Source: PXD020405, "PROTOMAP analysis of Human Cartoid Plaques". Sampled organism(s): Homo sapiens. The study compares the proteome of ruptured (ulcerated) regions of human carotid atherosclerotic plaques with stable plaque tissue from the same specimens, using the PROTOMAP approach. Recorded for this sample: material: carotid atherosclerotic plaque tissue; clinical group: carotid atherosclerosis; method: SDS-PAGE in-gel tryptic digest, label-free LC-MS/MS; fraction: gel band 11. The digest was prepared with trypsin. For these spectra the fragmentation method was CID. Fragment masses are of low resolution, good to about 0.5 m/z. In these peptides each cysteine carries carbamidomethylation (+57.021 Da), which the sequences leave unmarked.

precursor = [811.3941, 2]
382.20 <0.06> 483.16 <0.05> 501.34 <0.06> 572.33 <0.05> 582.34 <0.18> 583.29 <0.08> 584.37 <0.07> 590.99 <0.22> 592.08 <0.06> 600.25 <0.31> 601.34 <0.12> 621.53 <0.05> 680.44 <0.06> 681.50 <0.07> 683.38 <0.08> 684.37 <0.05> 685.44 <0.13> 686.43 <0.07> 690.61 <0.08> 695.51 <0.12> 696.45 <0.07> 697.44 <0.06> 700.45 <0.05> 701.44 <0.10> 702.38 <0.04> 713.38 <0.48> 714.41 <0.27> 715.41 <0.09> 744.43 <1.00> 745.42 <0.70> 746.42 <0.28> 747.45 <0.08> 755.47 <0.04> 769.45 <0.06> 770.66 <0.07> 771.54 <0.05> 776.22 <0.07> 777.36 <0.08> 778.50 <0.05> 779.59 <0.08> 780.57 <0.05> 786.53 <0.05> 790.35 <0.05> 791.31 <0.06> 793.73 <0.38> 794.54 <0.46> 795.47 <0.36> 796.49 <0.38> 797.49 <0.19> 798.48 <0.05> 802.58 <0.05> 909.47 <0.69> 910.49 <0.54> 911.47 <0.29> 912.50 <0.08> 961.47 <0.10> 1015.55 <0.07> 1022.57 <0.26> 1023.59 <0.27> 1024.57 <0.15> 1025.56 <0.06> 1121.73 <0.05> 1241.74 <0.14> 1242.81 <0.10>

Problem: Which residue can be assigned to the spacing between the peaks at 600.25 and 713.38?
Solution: The observed gap, 113.13, agrees with the residue mass of leucine or isoleucine (L/I), 113.08.

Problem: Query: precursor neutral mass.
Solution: 1620.774 Da, calculated as (m/z − 1.00728) × 2.

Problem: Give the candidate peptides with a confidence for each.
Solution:
#1 EIEEVLTPEM[Oxidation]LM[Oxidation]R, 99%

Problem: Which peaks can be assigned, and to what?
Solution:
909.47,y7+
1022.57,y8+
1121.73,y9+
501.34,b4+
600.25,b5+
713.38,b6+
790.35,y6-H2O+
791.31,y6-NH3+
483.16,b4-H2O+
796.49,b7-H2O+
572.33,a5+
685.44,a6+
786.53,a7+
582.34,y4+ or b5-H2O+
802.58,parent-H2O++
601.34,b5+ 13C
714.41,b6+ 13C
797.49,b7-H2O+ 13C